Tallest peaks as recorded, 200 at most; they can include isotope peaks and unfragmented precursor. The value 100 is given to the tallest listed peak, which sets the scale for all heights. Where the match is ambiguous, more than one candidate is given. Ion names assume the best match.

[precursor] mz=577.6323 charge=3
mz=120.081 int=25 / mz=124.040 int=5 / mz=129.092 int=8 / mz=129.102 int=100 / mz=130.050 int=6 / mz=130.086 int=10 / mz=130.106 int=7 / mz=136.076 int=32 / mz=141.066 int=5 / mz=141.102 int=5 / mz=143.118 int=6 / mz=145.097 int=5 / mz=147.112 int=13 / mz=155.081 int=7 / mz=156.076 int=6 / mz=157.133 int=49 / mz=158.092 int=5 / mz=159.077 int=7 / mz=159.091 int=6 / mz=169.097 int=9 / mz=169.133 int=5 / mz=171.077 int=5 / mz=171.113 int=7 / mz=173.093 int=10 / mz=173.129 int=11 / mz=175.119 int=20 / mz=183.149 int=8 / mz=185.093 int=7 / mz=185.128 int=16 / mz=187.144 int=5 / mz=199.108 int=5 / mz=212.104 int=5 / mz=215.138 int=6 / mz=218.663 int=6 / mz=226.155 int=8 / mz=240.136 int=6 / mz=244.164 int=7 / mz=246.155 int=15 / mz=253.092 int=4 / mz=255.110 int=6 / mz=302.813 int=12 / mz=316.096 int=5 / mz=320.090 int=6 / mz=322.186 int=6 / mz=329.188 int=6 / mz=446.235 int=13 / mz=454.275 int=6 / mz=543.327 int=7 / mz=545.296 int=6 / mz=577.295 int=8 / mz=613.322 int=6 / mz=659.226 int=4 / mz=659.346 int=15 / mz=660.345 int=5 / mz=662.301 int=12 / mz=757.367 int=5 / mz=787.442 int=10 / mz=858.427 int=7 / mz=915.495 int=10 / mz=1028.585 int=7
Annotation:
y1 +R: 175.119
y2 +A: 246.155
y4 +AE: 446.235
y6 +NV: 659.346
y7 +K: 787.442
y8 +Q: 915.495
y9 +L: 1028.585
b2 +AI: 185.128
y1-NH3: 158.092
a2: 157.133
y6 13C: 660.345
Potential peptides: {"AIEGM(+15.99)NALQKNVAEAR": "99%"}
Monoisotopic mass: 1729.8781 Da
Explained intensity: 26%
Protein match: Hydrophobic surface binding protein A-domain-containing protein (ALT_0314, A0AAN6BRX2)

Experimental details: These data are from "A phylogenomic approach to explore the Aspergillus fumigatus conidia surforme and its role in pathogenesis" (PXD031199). Sample conditions: material: conidial surface peptides (trypsin shaving); medium: potato dextrose agar. The digestion used trypsin. Which instrument? Q Exactive HF.